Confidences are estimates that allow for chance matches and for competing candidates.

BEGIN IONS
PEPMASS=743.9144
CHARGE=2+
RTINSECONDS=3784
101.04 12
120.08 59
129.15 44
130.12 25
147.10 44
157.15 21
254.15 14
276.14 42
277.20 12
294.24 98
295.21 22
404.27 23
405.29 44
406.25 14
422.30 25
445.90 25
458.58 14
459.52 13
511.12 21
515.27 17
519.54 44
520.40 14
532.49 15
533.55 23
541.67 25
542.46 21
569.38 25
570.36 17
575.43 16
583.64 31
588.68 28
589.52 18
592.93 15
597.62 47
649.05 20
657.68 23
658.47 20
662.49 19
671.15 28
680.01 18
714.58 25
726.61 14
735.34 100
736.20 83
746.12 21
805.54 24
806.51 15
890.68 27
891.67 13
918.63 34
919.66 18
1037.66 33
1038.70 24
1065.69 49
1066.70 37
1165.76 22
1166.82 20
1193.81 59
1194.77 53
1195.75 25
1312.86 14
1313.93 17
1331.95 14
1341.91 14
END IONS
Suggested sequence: RPFKEFLFQFK
ID confidence: 99%
PTMs: none
Error: +0.7 ppm
Matched intensity: 53%
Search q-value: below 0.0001
Taxon: Toxoplasma gondii
Precursor neutral mass: 1485.814 Da
Fragment annotation: F immonium (120.08), a1 (129.15), y1 (147.10), b2 (254.15), y2-H2O (276.14), y2 (294.24), y3-H2O (404.27), y3-NH3 (405.29), y3-NH3+i (406.25), y3 (422.30), b8^2 (533.55), y4 (569.38), b9^2 (597.62), b5 (658.47), b10^2 (671.15), parent-H2O^2 (735.34), b6 (805.54), b6+i (806.51), b7 (918.63), b7+i (919.66), b8 (1065.69), b8+i (1066.70), a9 (1165.76), b9 (1193.81), b9+i (1194.77)

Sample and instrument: Organism: Toxoplasma gondii. Protein digestion was performed with trypsin. Measurements were performed with Orbitrap Eclipse as the instrument. The fragment scans are low resolution (about ±0.5 m/z).